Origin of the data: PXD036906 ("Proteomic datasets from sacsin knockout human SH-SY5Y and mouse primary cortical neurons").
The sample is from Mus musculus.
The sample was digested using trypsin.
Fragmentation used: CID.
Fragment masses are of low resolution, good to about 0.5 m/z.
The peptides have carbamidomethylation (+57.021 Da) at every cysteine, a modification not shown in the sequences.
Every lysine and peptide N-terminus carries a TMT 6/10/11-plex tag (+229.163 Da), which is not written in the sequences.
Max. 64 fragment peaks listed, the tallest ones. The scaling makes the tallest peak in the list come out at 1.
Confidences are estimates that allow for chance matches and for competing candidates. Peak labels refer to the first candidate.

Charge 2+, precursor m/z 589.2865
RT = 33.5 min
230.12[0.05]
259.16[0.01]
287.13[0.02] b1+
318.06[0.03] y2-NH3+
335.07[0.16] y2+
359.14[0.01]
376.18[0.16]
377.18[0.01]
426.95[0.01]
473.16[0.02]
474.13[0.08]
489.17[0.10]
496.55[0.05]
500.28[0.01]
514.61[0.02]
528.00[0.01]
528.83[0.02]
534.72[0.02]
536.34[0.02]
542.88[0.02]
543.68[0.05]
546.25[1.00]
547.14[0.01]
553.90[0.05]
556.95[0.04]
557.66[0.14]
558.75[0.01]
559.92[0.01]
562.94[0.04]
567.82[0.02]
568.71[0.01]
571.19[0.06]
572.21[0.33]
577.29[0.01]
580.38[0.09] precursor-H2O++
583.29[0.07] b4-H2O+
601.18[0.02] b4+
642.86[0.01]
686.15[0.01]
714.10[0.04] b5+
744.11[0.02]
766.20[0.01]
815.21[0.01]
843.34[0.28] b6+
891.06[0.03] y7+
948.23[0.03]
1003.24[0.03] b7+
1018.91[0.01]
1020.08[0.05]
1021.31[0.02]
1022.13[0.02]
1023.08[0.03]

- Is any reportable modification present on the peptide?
  No, nothing to report.

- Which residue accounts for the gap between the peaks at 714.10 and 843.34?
  It works out to 129.24, which fits glutamate (E) (residue mass 129.04).

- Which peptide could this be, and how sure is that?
  GPGCLECR, 90%

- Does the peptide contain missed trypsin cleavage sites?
  No.

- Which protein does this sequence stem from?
  IQ motif and SEC7 domain-containing protein 2 (Iqsec2, Q5DU25), residues 565 to 572.